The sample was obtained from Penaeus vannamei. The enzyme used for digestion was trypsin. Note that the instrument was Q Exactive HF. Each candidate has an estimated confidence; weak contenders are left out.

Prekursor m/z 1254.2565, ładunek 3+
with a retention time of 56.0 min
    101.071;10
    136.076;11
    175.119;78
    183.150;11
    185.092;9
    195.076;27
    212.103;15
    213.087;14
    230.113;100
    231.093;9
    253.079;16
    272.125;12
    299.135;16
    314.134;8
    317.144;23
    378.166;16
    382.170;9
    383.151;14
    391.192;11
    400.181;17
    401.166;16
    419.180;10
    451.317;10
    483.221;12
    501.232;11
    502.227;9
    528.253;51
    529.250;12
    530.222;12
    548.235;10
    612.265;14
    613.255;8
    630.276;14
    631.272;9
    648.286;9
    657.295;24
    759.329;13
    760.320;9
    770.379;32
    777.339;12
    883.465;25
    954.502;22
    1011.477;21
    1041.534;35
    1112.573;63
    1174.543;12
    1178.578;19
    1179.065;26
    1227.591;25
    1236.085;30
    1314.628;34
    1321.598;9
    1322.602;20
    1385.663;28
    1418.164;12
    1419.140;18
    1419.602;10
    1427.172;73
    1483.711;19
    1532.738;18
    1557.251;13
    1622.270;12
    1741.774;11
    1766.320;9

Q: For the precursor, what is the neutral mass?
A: That works out to 3759.748 Da: (m/z − 1.00728) × 3.

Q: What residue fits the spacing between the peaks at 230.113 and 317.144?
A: A gap of 87.031 fits serine (S), residue mass 87.032.

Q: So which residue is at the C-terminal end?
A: That is arginine (R).

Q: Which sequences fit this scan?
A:
- TQSTTEFLPLGDDREVEYFFASDASAIIEHTDR (confidence 99%)

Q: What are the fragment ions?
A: 175.119 = y1 +R, 391.192 = y3 +TD, 528.253 = y4 +H, 657.295 = y5 +E, 770.379 = y6 +I, 883.465 = y7 +I, 954.502 = y8 +A, 1041.534 = y9 +S, 1112.573 = y10 +A, 1227.591 = y11 +D, 1314.628 = y12 +S, 1385.663 = y13 +A, 1532.738 = y14 +F, 1178.578 = y20^2, 1236.085 = y21^2 +D, 1427.172 = y25^2, 1483.711 = y26^2 +L, 1557.251 = y27^2 +F, 1766.320 = y31^2, 230.113 = b2 +TQ, 317.144 = b3 +S, 648.286 = b6 +TTE, 1418.164 = y25-H2O^2, 212.103 = b2-H2O, 213.087 = b2-NH3, 299.135 = b3-H2O, 400.181 = b4-H2O, 401.166 = b4-NH3, 501.232 = b5-H2O, 630.276 = b6-H2O, 777.339 = b7-H2O, 378.166 = TEF internal, 419.180 = STTE internal, 101.071 = Q immonium, 136.076 = Y immonium

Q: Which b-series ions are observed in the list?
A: b2, b3 and b6.

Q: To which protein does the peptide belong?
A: glutamine--fructose-6-phosphate transaminase (isomerizing) (C7M84_025573, A0A423TXW9), residues 210 to 242.